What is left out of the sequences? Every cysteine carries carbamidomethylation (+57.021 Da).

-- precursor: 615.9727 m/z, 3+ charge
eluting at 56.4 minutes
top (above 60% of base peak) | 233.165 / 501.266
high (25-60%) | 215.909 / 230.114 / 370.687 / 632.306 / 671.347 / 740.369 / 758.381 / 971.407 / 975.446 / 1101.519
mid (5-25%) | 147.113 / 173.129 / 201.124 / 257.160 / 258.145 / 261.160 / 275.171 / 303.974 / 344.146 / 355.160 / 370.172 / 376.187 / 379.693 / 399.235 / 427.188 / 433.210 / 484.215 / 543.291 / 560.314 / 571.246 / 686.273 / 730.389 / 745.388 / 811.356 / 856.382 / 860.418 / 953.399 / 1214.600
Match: RLESGQSIDDLMPEQK (secure)
Chemical formula: C76H128N22O29S | Error: +1.3 ppm | Neutral mass: 1844.896 Da | Order taken from the database: R1-E3, S4-G5, P13-E14
Marked peaks: y1 +K = 147.113 | y2 +Q = 275.171 | y4 +PE = 501.266 | y5 +M = 632.306 | y6 +L = 745.388 | y7 +D = 860.418 | y8 +D = 975.446 | b3 +RLE = 399.235 | b5 +SG = 543.291 | b6 +Q = 671.347 | b7 +S = 758.381 | b7^2 = 379.693 | b10 +IDD = 1101.519 | b11 +L = 1214.600 | y2-H2O = 257.160 | y2-NH3 = 258.145 | b7-H2O = 740.369 | b7-H2O^2 = 370.687 | a7 = 730.389 | int(SI-CO) = 173.129 | int(SI) = 201.124 | int(IDD) = 344.146 | int(PEQ) = 355.160

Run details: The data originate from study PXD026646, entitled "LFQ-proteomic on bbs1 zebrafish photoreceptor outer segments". Origin (species): Danio rerio. Experimental condition: material: photoreceptor outer segments (retina); genotype: bbs1 knockout; time: adult, 5 months; extract: sucrose gradient enriched outer segments. The digesting enzyme was trypsin. For these measurements the instrument was Q Exactive HF and fragmentation was done by HCD.